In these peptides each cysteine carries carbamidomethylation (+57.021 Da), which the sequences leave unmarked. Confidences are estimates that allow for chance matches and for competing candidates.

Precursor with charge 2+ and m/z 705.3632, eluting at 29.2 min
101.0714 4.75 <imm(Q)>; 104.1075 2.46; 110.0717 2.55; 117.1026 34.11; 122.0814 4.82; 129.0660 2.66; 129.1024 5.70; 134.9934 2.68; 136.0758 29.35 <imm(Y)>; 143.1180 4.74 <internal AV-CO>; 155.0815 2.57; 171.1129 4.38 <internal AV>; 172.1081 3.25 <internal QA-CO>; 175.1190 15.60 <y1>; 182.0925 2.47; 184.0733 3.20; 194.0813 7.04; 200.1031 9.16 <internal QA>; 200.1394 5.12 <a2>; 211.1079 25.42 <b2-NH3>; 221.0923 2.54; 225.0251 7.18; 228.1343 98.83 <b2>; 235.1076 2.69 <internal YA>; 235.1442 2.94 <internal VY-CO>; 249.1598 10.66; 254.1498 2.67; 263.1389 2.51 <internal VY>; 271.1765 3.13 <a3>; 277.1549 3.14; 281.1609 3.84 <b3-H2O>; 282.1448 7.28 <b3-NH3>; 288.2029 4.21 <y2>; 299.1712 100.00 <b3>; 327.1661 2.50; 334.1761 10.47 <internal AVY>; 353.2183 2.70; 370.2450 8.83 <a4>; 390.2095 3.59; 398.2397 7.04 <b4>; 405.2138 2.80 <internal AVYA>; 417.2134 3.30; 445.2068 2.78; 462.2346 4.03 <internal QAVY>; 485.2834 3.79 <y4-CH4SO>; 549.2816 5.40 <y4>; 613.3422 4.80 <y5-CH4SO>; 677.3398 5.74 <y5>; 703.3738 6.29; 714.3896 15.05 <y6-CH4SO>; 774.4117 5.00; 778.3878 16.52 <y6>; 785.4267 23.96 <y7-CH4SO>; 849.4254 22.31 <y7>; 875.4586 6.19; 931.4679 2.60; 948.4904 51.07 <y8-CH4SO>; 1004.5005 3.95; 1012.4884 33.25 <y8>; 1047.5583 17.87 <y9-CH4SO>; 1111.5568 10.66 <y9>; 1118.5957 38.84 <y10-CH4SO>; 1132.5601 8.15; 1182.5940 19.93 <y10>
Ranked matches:
1. VQAVYATQNM(ox)LR [99%]
PTMs: oxidation on M10 | Elemental formula: C60H100N18O19S | Theoretical neutral mass: 1408.7133 Da | Matched intensity: 81% | Neutral mass: 1408.712 Da

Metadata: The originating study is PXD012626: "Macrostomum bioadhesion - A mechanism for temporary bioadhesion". The sample was prepared from Macrostomum lignano. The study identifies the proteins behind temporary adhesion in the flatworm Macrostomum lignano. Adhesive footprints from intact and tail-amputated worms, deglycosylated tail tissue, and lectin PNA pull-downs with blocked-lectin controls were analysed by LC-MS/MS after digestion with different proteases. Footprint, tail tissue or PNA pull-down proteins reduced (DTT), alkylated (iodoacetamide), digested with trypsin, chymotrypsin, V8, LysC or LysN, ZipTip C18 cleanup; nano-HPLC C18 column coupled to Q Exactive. The sample: strain: DV1. Cleaved with trypsin. Measured on Q Exactive (HCD).